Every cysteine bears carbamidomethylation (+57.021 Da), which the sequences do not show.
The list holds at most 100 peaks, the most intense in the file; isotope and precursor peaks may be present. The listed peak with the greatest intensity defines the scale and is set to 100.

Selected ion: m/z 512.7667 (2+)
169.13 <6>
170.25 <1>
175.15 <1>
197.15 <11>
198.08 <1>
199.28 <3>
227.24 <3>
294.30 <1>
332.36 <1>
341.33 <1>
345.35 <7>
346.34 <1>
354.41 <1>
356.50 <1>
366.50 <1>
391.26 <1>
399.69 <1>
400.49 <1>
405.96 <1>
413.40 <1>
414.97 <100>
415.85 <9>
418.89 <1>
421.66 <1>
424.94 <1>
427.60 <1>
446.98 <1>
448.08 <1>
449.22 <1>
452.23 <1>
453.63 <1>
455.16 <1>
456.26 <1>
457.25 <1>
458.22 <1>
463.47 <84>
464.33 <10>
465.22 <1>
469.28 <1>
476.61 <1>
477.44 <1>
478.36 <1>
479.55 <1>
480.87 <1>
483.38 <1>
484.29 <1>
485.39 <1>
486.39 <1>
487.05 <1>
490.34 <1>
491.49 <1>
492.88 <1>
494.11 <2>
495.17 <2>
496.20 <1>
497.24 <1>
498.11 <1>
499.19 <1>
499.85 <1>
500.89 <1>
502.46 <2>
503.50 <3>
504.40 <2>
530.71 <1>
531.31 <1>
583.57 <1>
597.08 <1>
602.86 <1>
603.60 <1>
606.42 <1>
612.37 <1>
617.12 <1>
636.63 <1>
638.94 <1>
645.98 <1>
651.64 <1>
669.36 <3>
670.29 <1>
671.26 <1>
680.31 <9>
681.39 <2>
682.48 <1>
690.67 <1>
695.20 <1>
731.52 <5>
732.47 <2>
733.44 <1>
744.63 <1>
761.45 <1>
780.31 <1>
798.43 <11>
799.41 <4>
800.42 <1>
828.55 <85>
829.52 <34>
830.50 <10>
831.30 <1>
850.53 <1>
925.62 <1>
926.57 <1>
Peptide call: no reliable match

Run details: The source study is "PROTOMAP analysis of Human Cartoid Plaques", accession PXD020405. Species of origin: Homo sapiens. 100 µg protein extract separated on 10% SDS-PAGE; each lane cut into 22 bands, in-gel trypsin digestion; label-free LC-MS/MS on LTQ or LTQ Orbitrap Velos. Experimental condition: material: carotid atherosclerotic plaque tissue; clinical group: carotid atherosclerosis; method: SDS-PAGE in-gel tryptic digest, label-free LC-MS/MS; fraction: gel band 2. Cleaved with trypsin. The technique used to fragment the peptides was CID. Expect fragment mass errors of up to 0.5 m/z.